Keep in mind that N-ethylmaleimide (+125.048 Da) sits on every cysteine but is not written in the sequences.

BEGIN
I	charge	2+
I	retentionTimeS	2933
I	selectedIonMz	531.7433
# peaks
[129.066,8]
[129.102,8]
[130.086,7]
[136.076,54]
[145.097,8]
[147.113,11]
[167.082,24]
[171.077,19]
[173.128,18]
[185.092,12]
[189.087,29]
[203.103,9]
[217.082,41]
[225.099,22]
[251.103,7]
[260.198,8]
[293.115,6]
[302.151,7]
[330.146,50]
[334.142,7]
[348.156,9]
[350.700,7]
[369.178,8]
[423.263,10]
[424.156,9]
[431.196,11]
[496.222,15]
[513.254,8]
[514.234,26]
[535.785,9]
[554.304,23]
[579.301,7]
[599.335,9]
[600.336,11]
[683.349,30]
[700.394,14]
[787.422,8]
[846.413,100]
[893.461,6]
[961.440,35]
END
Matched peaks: 129.102 [y1-H2O] | 130.086 [y1-NH3] | 136.076 [imm(Y)] | 147.113 [y1] | 189.087 [a2] | 217.082 [b2] | 260.198 [y2] | 293.115 [internal YE] | 423.263 [y3] | 424.156 [internal YEM] | 554.304 [y4] | 683.349 [y5] | 846.413 [y6] | 961.440 [y7]
Peptide call: TDYEMYLK 0.99
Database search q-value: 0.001
Measured neutral mass: 1061.472 Da

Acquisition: Species listed for the study: Yarrowia lipolytica and Rhodotorula toruloides. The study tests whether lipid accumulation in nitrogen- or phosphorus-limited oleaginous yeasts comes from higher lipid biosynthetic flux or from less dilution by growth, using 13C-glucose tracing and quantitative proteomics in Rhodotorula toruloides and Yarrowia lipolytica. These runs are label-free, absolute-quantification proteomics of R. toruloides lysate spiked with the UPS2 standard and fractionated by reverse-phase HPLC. Cleaved with trypsin. Fragmentation technique: HCD.